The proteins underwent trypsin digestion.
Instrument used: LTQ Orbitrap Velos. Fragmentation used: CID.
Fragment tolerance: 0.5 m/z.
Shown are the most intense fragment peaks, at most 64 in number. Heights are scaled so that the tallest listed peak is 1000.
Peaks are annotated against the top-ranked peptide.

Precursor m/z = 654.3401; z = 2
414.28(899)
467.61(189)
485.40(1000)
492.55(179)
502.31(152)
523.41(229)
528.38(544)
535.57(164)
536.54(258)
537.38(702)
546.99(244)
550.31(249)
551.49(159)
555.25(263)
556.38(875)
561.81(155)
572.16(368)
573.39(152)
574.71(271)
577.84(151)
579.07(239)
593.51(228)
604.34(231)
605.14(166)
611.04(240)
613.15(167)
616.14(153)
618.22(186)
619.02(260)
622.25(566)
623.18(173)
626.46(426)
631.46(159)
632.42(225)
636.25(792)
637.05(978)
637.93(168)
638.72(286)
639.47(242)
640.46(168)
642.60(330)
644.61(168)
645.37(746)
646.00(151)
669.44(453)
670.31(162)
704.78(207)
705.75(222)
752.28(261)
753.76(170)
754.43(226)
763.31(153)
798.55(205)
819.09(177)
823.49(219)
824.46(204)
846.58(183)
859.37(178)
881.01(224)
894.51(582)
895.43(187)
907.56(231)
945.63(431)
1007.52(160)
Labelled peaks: y4 at 414.28 | y5 at 485.40 | y10²⁺ at 537.38 | y6 at 556.38 | y11²⁺ at 619.02 | b5-NH3 at 622.25 | b5-NH3 13C at 623.18 | p-H2O²⁺ at 645.37 | y7 at 669.44 | y7 13C at 670.31 | b6 at 752.28 | y8 at 798.55 | b7 at 823.49 | b8 at 894.51 | b8 13C at 895.43 | y9 at 945.63
Plausible peptides:
- AYQM[Oxidation]EIAAPGLK (fairly high)
Chemical formula: C58H94N14O18S
Calculated monoisotopic mass: 1306.6591 Da
Explained intensity: 40%
Bonds covered: 8 of 11
Order taken from the database: P9-K12